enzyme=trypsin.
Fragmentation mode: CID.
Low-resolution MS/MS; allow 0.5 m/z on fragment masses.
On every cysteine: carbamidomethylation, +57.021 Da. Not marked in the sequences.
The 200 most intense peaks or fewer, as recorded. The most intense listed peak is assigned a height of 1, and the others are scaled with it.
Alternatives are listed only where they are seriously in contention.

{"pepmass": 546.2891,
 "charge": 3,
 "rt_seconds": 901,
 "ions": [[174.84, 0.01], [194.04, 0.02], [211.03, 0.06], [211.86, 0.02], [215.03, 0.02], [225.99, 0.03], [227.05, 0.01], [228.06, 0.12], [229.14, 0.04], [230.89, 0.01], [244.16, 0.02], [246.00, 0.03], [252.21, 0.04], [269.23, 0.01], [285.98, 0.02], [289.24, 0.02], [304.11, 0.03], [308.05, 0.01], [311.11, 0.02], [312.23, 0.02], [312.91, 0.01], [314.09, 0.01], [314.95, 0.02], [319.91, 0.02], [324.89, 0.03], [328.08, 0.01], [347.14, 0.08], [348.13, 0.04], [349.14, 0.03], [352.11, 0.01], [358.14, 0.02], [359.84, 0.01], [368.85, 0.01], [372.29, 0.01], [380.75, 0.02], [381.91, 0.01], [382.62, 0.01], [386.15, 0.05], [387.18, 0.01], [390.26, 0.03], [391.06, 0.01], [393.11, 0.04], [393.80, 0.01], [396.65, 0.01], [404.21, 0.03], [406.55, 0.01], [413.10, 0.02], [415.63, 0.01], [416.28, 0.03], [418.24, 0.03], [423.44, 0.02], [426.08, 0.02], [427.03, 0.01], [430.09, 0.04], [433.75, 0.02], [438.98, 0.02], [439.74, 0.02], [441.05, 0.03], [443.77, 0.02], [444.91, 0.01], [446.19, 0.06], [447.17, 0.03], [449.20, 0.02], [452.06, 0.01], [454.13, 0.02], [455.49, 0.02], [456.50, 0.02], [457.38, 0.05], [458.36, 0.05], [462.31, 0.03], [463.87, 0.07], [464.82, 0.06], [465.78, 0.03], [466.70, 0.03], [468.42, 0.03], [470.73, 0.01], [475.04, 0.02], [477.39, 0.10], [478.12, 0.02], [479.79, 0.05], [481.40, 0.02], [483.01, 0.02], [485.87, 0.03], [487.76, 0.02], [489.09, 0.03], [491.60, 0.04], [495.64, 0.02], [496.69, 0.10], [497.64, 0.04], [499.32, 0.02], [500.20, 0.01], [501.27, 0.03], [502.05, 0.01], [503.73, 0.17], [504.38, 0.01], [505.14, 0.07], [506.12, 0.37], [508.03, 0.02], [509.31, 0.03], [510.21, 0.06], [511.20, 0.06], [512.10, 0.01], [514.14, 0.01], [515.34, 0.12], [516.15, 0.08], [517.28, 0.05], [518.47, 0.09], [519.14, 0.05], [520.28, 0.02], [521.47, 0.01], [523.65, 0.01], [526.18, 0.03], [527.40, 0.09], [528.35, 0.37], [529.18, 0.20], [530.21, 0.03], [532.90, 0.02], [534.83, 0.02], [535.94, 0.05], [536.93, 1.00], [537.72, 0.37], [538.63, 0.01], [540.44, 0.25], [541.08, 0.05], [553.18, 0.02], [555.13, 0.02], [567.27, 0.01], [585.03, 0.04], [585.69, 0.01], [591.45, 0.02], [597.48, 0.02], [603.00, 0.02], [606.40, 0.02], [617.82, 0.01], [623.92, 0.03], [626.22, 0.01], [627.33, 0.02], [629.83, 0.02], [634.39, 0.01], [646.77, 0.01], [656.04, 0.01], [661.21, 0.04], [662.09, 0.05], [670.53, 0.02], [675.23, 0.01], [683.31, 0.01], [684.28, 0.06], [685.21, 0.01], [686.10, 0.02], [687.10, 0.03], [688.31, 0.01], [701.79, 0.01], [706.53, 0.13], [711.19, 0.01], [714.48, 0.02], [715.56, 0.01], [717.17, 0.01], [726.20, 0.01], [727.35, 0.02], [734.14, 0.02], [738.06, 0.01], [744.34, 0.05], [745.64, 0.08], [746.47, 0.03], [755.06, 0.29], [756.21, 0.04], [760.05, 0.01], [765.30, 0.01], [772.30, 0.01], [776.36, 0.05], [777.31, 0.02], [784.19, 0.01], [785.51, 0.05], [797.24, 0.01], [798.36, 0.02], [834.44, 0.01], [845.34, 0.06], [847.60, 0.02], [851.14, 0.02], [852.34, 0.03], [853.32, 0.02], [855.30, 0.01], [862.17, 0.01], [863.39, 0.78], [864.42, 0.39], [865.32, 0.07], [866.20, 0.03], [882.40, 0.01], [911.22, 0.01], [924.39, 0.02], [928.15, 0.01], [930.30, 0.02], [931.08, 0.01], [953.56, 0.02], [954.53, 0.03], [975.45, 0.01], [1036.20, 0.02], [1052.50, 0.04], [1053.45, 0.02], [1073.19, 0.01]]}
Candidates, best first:
#1 KPAEEEPAAEKAPAAK	firm
PTMs: none
Formula: C71H117N19O25
Calculated mass: 1635.8468 Da
Share of listed intensity explained: 14%
Measured neutral mass: 1635.845 Da
Identified fragments: y(15)^2+ 755.06, precursor-H2O^3+ 540.44, y(15)^3+ 503.73, y(14)^2+ 706.53, y(10)^2+ 477.39, b(15)^2+ or y(15)-H2O^2+ 745.64, b(6) 684.28, y(8) 785.51, y(4) 386.15, y(5) 457.38, b(10) 1052.50, b(8) 852.34, y(3) 289.24, b(10) isotope 1053.45, b(6) isotope 685.21, y(4) isotope 387.18